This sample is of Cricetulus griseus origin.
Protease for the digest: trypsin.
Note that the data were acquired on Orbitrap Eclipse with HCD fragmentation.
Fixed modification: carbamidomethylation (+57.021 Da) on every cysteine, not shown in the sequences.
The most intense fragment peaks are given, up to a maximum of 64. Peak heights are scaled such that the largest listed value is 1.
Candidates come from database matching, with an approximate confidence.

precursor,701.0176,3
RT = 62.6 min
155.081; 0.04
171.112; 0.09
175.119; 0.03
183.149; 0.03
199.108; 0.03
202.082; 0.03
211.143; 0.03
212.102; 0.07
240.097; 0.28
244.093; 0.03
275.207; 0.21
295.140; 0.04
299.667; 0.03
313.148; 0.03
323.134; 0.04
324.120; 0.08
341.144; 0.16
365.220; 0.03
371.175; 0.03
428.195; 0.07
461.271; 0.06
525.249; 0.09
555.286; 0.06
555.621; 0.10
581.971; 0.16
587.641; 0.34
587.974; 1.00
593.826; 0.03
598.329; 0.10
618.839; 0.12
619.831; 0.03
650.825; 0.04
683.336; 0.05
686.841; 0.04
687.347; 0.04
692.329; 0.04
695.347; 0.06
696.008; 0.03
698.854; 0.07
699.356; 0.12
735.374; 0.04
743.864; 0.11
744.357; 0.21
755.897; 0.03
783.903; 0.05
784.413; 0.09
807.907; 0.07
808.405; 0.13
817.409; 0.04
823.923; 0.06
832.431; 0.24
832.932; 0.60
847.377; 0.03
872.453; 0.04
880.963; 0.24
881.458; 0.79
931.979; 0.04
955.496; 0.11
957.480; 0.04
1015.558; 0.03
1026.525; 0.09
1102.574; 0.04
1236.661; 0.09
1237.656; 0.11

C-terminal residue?
Lysine, symbol K.

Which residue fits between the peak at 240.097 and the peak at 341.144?
Observed difference: 101.047. Matching residue: threonine (T). Residue mass: 101.048.

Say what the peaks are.
275.21: y2
461.27: y4
598.33: y5
299.67: y5++
955.50: y9
1026.53: y10
1236.66: y12
618.84: y12++
698.85: y13++
783.90: y15++
832.43: y16++
880.96: y17++
587.64: y17+++
240.10: b2
341.14: b3
881.46: y8-NH3
823.92: y16-NH3++
872.45: y17-NH3++
323.13: b3-H2O
324.12: b3-NH3
687.35: b7-H2O
847.38: b8-H2O
212.10: a2
313.15: a3
695.35: precursor-NH3+++
155.08: int(PG)
171.11: int(GL)
183.15: int(PL-CO)
199.11: int(TP)
202.08: int(NS)
211.14: int(PL)
365.22: int(PPGL)
371.18: int(LCP)
428.20: int(PGLC)
525.25: int(PPGLC)
1237.66: y12 iso1

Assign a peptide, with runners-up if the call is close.
[Gln->pyro-Glu]-QQTPPGLCPLAGNSVHADKK 99%